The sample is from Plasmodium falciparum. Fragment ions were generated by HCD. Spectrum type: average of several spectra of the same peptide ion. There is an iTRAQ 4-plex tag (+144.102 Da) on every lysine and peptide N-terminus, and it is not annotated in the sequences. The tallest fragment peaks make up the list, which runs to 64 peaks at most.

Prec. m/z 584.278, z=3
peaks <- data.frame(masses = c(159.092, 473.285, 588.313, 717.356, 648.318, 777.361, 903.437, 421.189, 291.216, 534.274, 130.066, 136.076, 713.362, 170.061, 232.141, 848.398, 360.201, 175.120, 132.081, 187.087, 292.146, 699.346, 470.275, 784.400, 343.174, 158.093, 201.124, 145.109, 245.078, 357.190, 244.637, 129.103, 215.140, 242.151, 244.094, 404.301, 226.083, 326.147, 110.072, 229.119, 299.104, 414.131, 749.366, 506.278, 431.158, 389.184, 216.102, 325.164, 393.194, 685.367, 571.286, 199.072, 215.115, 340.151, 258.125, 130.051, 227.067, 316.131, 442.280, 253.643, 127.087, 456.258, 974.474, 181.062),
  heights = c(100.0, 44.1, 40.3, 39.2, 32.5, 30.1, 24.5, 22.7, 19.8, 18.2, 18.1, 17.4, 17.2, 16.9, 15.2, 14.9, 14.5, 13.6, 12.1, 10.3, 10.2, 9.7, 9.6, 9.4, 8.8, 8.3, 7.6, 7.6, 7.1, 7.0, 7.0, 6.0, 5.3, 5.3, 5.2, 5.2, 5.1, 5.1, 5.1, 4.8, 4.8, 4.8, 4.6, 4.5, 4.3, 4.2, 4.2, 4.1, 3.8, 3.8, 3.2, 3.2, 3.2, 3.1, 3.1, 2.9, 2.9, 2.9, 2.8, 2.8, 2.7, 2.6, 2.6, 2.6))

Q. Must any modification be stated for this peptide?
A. Yes. Modification list: oxidation on M1.

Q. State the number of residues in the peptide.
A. Peptide length = 13 residues.

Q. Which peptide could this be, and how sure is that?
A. M(ox)ELNEAWEDLQGR (prob. 99%)

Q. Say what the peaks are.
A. y1 (175.120), y2 (232.141), y3 (360.201), y4 (473.285), y5 (588.313), y6 (717.356), y7 (903.437), y8 (974.474), b1 (292.146), b2 (421.189), b3 (534.274), b4 (648.318), b5 (777.361), b6 (848.398), y1-NH3 (158.093), y2-NH3 (215.115), y3-NH3 (343.174), y4-NH3 (456.258), y5-NH3 (571.286), y6-H2O (699.346), b2-CH4SO (357.190), b3-CH4SO (470.275), b5-CH4SO (713.362), b6-CH4SO (784.400), a2 (393.194), a3 (506.278), a5 (749.366), internal DL-CO (201.124), internal NE-CO (216.102), internal NE-H2O (226.083), internal ED-H2O (227.067), internal DL (229.119), internal LQ (242.151), internal NE (244.094), internal ED (245.078), internal AW (258.125), internal WE (316.131), internal WED (431.158), W immonium (159.092), intact tag (145.109)

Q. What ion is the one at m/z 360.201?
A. Assignment for m/z 360.201: y3, i.e. the last 3 residues (QGR), charge 1+.

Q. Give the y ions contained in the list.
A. y1, y2, y3, y4, y5, y6, y7 and y8.

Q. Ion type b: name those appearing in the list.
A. b1, b2, b3, b4, b5 and b6.